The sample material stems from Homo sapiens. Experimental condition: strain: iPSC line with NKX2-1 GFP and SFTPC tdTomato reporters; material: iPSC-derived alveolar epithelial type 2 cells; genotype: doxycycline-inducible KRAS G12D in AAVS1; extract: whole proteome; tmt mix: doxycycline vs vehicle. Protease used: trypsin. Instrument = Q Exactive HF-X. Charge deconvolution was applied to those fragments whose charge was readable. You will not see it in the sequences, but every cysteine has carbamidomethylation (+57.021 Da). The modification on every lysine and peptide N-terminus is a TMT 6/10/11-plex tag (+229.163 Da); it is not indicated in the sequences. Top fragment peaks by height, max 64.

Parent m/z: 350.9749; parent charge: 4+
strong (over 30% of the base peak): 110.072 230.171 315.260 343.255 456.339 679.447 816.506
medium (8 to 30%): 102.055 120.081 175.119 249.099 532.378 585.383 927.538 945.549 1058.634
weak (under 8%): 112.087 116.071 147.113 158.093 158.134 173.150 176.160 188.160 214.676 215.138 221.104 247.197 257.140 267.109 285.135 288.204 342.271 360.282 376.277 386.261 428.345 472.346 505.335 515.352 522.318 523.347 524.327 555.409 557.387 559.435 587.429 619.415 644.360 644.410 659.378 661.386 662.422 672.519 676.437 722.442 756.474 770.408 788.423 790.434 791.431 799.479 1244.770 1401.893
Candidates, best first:
1. IIEHFKR (confidence 0.99)
Modified residues: only the fixed ones
Elemental formula: C60[13C]8H111N15[15N]2O14
Error: -0.0 ppm
Bonds covered: 6 of 6
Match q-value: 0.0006
Source protein: Msx2-interacting protein (SPEN, Q96T58)
Organism: Homo sapiens
Measured neutral mass: 1399.870 Da
Residues the ladder does not order: none
Peak labels: immonium E = 102.055 | immonium H = 110.072 | immonium R-17 = 112.087 | immonium F = 120.081 | y1-17 = 158.093 | y1 = 175.119 | intact tag = 230.171 | int EH-18 = 249.099 | int HF-28 = 257.140 | int EH = 267.109 | int HF = 285.135 | a1 = 315.260 | b1 = 343.255 | a2 = 428.345 | b2 = 456.339 | int FK = 505.335 | y2-17 = 515.352 | y2 = 532.378 | a3 = 557.387 | b3 = 585.383 | y3-17 = 662.422 | y3 = 679.447 | b4 = 722.442 | y4-17 = 799.479 | y4 = 816.506 | y5-18 = 927.538 | y5 = 945.549 | y6 = 1058.634